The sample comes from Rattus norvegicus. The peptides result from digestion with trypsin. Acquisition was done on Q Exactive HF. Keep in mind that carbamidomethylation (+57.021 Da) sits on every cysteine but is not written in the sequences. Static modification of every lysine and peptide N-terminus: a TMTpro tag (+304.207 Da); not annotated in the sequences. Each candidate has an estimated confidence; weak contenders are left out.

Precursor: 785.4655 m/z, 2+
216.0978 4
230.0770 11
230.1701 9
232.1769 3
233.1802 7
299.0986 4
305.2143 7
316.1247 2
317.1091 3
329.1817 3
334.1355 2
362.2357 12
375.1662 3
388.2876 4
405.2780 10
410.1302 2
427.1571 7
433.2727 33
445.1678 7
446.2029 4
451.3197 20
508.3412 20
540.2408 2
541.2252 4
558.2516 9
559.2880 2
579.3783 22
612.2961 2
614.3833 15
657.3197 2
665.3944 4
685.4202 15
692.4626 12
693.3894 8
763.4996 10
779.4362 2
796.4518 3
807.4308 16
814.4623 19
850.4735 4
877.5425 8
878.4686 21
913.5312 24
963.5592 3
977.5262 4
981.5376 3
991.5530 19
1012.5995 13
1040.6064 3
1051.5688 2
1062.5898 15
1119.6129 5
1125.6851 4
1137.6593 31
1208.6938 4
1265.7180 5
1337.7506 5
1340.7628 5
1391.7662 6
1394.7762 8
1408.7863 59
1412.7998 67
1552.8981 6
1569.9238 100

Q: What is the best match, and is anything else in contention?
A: GAPYNALAGK - confident

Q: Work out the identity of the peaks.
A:
mz,ion
451.3197,y1
508.3412,y2
579.3783,y3
692.4626,y4
763.4996,y5
877.5425,y6
1040.6064,y7
1137.6593,y8
1208.6938,y9
362.2357,b1
433.2727,b2
693.3894,b4
807.4308,b5
878.4686,b6
991.5530,b7
1062.5898,b8
1119.6129,b9
405.2780,a2
665.3944,a4
779.4362,a5
850.4735,a6
963.5592,a7
1569.9238,precursor
375.1662,PYN internal
446.2029,APYN internal
559.2880,PYNAL internal
305.2143,cleaved tag

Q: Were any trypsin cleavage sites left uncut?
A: None.

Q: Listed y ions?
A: y1, y2, y3, y4, y5, y6, y7, y8 and y9.

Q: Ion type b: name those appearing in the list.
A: b1, b2, b4, b5, b6, b7, b8 and b9.